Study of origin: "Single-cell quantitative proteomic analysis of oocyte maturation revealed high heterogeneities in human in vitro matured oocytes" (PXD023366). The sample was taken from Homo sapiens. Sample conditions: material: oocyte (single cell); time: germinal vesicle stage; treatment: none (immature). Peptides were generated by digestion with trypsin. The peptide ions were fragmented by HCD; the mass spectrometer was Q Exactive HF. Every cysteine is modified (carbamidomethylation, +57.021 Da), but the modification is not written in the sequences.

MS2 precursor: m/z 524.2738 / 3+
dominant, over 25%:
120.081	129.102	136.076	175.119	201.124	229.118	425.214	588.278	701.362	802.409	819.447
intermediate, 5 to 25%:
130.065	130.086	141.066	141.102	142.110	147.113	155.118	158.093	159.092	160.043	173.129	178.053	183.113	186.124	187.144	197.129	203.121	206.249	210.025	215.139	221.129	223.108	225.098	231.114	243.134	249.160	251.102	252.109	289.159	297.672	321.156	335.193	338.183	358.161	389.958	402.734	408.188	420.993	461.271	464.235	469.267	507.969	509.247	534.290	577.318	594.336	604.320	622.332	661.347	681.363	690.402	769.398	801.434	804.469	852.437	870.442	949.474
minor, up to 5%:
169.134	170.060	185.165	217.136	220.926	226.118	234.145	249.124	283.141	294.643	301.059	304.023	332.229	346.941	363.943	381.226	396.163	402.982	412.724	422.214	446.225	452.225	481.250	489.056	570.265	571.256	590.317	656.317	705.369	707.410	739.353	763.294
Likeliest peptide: LSHNGIFTLYSYR (prob. 99%)
Molecular formula: C73H107N19O20 | Monoisotopic mass: 1569.7940 Da | Bonds covered: 10 of 12 | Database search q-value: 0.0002 | Precursor neutral mass: 1569.800 Da | Order not fixed by the main ion series: L1-S2, S11-Y12
Ion assignments:
  120.081 immonium F
  136.076 immonium Y
  158.093 y1-NH3+
  173.129 a2+
  175.119 y1+
  183.113 b2-H2O+
  187.144 int(TL-CO)
  197.129 int(TL-H2O)
  201.124 b2+
  215.139 int(TL)
  221.129 int(FT-CO)
  223.108 int(YS-CO)
  225.098 int(SH)
  231.114 int(FT-H2O)
  249.124 int(FT)
  251.102 int(YS)
  252.109 int(HN)
  294.643 y4++
  321.156 y2-NH3+
  338.183 b3+
  396.163 int(SHNG)
  408.188 y3-NH3+
  422.214 int(HNGI)
  425.214 y3+
  452.225 b4+
  481.250 a5+
  509.247 b5+
  570.265 y4-H2O+
  571.256 y4-NH3+
  588.278 y4+
  594.336 a6+
  604.320 b6-H2O+
  622.332 b6+
  701.362 y5+
  769.398 b7+
  802.409 y6+
  852.437 b8-H2O+
  870.442 b8+
  949.474 y7+